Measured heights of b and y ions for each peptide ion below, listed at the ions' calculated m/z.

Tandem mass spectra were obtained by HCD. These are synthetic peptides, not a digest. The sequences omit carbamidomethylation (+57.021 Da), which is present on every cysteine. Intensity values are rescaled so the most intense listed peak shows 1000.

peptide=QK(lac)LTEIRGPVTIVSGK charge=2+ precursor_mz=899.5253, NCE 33
(147.113,46) y1;
(204.134,39) y2;
(291.166,210) y3;
(390.235,385) y4;
(442.266,10) b3;
(503.319,150) y5;
(604.366,223) y6;
(800.488,280) y8;
(857.509,1000) y9

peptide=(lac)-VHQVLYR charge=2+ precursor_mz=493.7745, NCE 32
(172.097,30) b1;
(175.119,345) y1;
(309.156,316) b2;
(338.182,177) y2;
(408.230,1000) y6++;
(437.214,339) b3;
(451.266,172) y3;
(536.283,73) b4;
(550.335,542) y4;
(649.367,94) b5;
(678.393,752) y5;
(815.452,204) y6

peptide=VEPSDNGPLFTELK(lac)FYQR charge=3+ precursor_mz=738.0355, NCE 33
(175.119,663) y1;
(229.118,435) b2;
(303.178,195) y2;
(326.171,94) b3;
(407.216,97) y5++;
(466.241,416) y3;
(613.309,1000) y4;
(652.338,515) y9++;
(813.425,857) y5;
(926.509,702) y6;
(1055.552,549) y7;
(1156.600,499) y8;
(1303.668,275) y9;
(1416.752,91) y10

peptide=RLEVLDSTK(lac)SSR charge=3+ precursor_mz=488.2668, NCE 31
(175.095,48) y3++;
(175.119,548) y1;
(200.121,23) b3++;
(249.655,11) b4++;
(262.151,179) y2;
(275.153,84) y4++;
(325.677,68) y5++;
(349.183,568) y3;
(369.193,76) y6++;
(399.235,288) b3;
(407.227,16) b7++;
(426.707,11) y7++;
(483.249,39) y8++;
(498.303,1000) b4;
(549.299,631) y4;
(611.388,319) b5;
(650.347,248) y5;
(726.414,440) b6;
(737.379,204) y6;
(813.446,149) b7;
(852.406,266) y7;
(914.494,30) b8;
(965.490,10) y8

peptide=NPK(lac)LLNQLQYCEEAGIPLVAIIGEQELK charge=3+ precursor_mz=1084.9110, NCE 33
(147.113,301) y1;
(260.197,79) y2;
(412.219,152) b3;
(440.748,71) b7++;
(497.290,85) b8++;
(517.298,70) y4;
(525.303,158) b4;
(638.387,212) b5;
(642.851,62) b10++;
(703.362,293) y6;
(752.430,58) b6;
(816.446,303) y7;
(880.489,142) b7;
(929.530,153) y8;
(993.573,191) b8;
(1000.567,233) y9;
(1099.636,166) y10;
(1121.631,209) b9;
(1284.695,125) b10;
(1309.773,1000) y12;
(1479.878,62) y14

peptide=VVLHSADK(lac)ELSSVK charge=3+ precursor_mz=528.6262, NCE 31
(147.113,1000) y1;
(199.144,218) b2;
(246.181,118) y2;
(312.228,6) b3;
(333.213,98) y3;
(420.245,261) y4;
(431.748,49) y7++;
(449.287,53) b4;
(461.753,29) b8++;
(533.329,227) y5;
(626.333,23) b11++;
(636.825,115) y11++;
(662.372,215) y6;
(669.849,5) b12++;
(693.367,140) y12++;
(742.901,134) y13++;
(862.488,63) y7;
(922.499,96) b8;
(977.515,27) y8;
(1048.552,24) y9;
(1051.542,68) b9;
(1135.584,228) y10